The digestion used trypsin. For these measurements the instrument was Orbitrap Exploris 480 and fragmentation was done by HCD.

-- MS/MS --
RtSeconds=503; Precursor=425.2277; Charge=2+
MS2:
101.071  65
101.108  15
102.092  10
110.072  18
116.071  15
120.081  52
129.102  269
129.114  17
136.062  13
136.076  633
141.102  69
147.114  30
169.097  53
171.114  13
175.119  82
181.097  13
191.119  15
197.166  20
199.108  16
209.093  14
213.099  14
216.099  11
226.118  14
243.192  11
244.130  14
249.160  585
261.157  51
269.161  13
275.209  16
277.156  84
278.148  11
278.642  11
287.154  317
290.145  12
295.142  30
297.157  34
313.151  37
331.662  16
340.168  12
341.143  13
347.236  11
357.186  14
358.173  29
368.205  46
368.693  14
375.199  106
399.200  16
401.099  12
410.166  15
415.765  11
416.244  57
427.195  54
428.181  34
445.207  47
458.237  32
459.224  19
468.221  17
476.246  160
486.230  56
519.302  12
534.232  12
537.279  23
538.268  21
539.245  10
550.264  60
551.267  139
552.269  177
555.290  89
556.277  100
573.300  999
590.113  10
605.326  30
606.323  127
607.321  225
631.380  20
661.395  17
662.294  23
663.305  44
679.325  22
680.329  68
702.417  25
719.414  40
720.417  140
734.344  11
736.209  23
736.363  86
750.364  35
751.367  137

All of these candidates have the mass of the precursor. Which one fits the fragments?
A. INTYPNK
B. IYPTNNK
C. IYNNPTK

Candidate B: IYPTNNK. Matches among the b and y ions: 3 for A, 8 for B and 5 for C.

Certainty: 0.99
Fragment ions: imm. K at 101.108 | y1-H2O at 129.102 | imm. Y at 136.076 | y1 at 147.114 | int(PT-CO) at 171.114 | int(PT-H2O) at 181.097 | int(PT) at 199.108 | int(TN) at 216.099 | y2-NH3 at 244.130 | a2 at 249.160 | y2 at 261.157 | b2 at 277.156 | y5-H2O++ at 278.148 | y5-NH3++ at 278.642 | y5++ at 287.154 | int(PTN-H2O) at 295.142 | int(PTN) at 313.151 | y3-H2O at 357.186 | y3-NH3 at 358.173 | y3 at 375.199 | int(PTNN) at 427.195 | y4-H2O at 458.237 | y4-NH3 at 459.224 | y4 at 476.246 | y5-H2O at 555.290 | y5-NH3 at 556.277 | y5 at 573.300 | y6 at 736.363